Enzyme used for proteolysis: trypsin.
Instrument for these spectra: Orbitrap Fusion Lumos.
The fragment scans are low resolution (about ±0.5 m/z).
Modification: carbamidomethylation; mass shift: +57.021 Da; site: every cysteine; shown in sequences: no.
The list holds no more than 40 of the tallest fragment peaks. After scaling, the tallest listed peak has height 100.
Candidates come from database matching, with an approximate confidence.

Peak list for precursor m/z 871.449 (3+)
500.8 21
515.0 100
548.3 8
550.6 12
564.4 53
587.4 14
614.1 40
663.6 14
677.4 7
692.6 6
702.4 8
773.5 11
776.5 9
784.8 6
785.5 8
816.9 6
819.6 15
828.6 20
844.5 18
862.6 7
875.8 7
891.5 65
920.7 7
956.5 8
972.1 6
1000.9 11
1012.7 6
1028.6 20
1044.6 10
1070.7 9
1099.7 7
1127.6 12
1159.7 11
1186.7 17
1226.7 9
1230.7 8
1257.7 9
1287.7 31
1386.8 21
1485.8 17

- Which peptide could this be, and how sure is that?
  RYLDEVDHVVVGADSIAADGGVINK (99%)

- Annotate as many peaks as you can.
  515.0 is b8^2+ | 548.3 is b4 | 564.4 is b9^2+ | 587.4 is y6 | 614.1 is b10^2+ or b17^3+ | 663.6 is b11^2+ | 677.4 is b5 | 702.4 is y7 | 773.5 is y8 | 776.5 is b6 | 819.6 is b15-18^2+ or y24^3+ | 828.6 is b15^2+ | 844.5 is y9 | 891.5 is b7 | 920.7 is b17^2+ | 1028.6 is b8 | 1044.6 is y11 | 1070.7 is b21^2+ | 1099.7 is a9 | 1127.6 is b9 | 1159.7 is y12 | 1226.7 is b10 | 1230.7 is y13 | 1287.7 is y14 | 1386.8 is y15 | 1485.8 is y16

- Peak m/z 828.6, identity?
  You are looking at b15^2+ at m/z 828.6, which corresponds to the first 15 residues (RYLDEVDHVVVGADS), charge 2+.

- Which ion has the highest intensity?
  The peak at m/z 515.0 is b8^2+: the first 8 residues (RYLDEVDH), charge 2+.

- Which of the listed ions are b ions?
  b4, b5, b6, b7, b8, b9, b10, b11, b15, b17 and b21.